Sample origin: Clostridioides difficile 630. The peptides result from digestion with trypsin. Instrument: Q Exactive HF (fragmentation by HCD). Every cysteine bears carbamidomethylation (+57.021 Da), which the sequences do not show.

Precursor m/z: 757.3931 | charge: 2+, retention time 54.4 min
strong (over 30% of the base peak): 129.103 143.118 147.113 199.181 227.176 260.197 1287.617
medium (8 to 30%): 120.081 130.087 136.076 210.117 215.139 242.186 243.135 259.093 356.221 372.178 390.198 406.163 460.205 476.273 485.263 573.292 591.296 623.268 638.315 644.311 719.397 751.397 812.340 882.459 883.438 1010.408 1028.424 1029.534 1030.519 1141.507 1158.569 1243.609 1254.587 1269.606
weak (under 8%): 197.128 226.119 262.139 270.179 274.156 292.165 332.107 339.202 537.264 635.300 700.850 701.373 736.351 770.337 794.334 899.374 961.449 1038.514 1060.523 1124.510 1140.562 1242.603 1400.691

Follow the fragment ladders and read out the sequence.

The precursor ion at m/z 757.3931 carries charge 2+, so its neutral mass is 1512.772 Da.

y series (read from the C-terminus; start 19.018, water plus a proton):
y1 147.113: +128.095 = K
y2 260.197: +113.084 = L/I
y4 476.273: +216.076 = perhaps D + T, or E + S (order unknown)
y5 591.296: +115.023 = D
y6 719.397: +128.101 = K
y7 882.459: +163.062 = Y
y8 1029.534: +147.075 = F
y9 1158.569: +129.035 = E
y10 1287.617: +129.048 = E
y11 1400.691: +113.074 = L/I
Going from the last y ion to the whole peptide (MH+): 113.09 = L/I

With a proton (1.007) as the starting point, the b ladder from the N-terminus reads:
b2 227.176: +226.169 = perhaps L/I + L/I
b3 356.221: +129.045 = E
b4 485.263: +129.042 = E
b(n) 1038.514: +553.251 = a stretch that the mass alone does not identify
b(n) 1254.587: +216.073 = perhaps D + T, or E + S (order unknown)
MH+ - H2O - last b ion: 241.18 = perhaps K + L/I (order unknown)

That gives LLEEFYKD{216.073}LK; these steps do not settle the rest. L = Leu or Ile.

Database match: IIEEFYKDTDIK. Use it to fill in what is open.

TD accounts for the 216.073 gap (calc. 216.075).
The whole peptide comes to 1512.771 Da, against 1512.772 measured.

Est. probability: 99%
Marked peaks:
ion	m/z
y1	147.113
y2	260.197
y4	476.273
y5	591.296
y6	719.397
y7	882.459
y8	1029.534
y9	1158.569
y10	1287.617
y10 2+	644.311
y11	1400.691
y11 2+	700.850
b2	227.176
b3	356.221
b4	485.263
b8	1038.514
b10	1254.587
y1-H2O	129.103
y1-NH3	130.087
y2-H2O	242.186
y5-H2O	573.292
y6-H2O	701.373
y9-H2O	1140.562
y10-H2O	1269.606
y10-H2O 2+	635.300
a2	199.181
int(IE-CO)	215.139
int(IE)	243.135
int(EE)	259.093
int(YK)	292.165
int(DTD)	332.107
int(IEE)	372.178
int(EEF)	406.163
int(KDTD)	460.205
immonium F	120.081
immonium Y	136.076